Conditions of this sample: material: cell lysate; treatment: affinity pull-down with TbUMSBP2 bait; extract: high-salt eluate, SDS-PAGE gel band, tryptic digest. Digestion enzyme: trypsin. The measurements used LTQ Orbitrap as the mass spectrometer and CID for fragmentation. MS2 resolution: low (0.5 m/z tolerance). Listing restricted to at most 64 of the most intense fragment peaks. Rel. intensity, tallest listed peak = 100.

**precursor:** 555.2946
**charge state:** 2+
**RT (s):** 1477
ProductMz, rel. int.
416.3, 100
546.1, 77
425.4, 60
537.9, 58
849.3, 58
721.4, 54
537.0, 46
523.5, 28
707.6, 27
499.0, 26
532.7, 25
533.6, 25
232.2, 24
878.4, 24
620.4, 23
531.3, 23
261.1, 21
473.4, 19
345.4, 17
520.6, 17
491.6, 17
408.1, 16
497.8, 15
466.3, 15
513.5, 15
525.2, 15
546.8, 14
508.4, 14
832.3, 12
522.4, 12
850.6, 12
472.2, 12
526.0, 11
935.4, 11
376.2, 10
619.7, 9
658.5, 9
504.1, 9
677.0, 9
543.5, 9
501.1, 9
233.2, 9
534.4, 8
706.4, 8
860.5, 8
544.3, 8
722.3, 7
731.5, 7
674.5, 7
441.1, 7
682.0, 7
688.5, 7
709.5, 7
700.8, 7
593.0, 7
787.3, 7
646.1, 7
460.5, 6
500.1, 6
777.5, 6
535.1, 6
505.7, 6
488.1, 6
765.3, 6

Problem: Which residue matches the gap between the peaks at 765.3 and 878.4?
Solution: The spacing comes out at 113.1. That corresponds to leucine or isoleucine (L/I), residue mass 113.1.

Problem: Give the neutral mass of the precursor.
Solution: It is 1108.575 Da, since (m/z − 1.00728) × 2 gives that value.

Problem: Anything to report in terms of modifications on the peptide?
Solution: Yes. Present: oxidation on M5.

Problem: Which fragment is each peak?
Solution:
232.2	y2 +GR
345.4	y3 +L
473.4	y4 +Q
620.4	y5 +M(+15.99)
721.4	y6 +T
849.3	y7 +Q
425.4	y7++
499.0	y8++ +F
261.1	b2 +LF
765.3	b6
878.4	b7 +L
935.4	b8 +G
860.5	b7-H2O
546.1	precursor-H2O++
722.3	y6 iso1

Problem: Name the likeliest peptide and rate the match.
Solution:
  LFQTM(+15.99)QLGR (99%)

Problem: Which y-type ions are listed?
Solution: y2, y3, y4, y5, y6, y7 and y8.

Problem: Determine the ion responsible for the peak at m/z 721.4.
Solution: The m/z 721.4 peak is y6, meaning the last 6 residues (TMQLGR), charge 1+.

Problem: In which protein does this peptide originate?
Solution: Oxidoreductase, putative (Tb09.160.5260, Q38EM5), residues 191 to 199.

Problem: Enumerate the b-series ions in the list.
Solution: b2, b6, b7 and b8.